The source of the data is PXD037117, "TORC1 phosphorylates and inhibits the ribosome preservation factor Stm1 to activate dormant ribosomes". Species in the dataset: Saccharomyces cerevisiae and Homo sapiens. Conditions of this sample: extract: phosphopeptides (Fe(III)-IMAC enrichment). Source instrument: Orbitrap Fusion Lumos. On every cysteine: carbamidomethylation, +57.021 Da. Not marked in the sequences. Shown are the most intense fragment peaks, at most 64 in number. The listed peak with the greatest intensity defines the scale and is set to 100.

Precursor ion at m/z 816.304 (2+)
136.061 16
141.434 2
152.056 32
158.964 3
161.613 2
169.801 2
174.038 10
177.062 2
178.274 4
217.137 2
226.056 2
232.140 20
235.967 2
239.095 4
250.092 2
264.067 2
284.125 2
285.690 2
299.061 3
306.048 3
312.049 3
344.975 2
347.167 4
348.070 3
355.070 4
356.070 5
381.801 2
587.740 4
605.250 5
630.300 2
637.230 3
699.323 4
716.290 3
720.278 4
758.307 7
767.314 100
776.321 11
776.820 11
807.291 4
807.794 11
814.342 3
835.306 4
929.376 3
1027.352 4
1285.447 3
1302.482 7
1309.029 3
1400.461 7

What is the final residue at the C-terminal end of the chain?
R, that is, arginine.

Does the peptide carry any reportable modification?
Modified: yes (phosphorylation on S6).

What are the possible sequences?
MLDRNS(+79.97)DDEEDGR - very strong, 99%

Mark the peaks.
[(217.137, "a2"), (232.140, "y2"), (347.167, "y3"), (587.740, "y10-H3PO4 2+"), (605.250, "y5"), (630.300, "b5"), (699.323, "b6-H3PO4"), (720.278, "y6"), (767.314, "p-H3PO4 2+"), (807.291, "p-H2O 2+"), (807.794, "p-NH3 2+"), (814.342, "b7-H3PO4"), (835.306, "y7"), (929.376, "b8-H3PO4"), (1027.352, "b8"), (1285.447, "b10"), (1302.482, "b11-H3PO4"), (1400.461, "b11")]

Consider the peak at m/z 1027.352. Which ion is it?
At m/z 1027.352 the ion is b8, which denotes the first 8 residues (MLDRNSDD), charge 1+.

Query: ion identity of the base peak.
What appears at m/z 767.314 is p-H3PO4 2+, namely the whole peptide after loss of phosphoric acid.

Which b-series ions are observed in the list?
b5, b8, b10 and b11.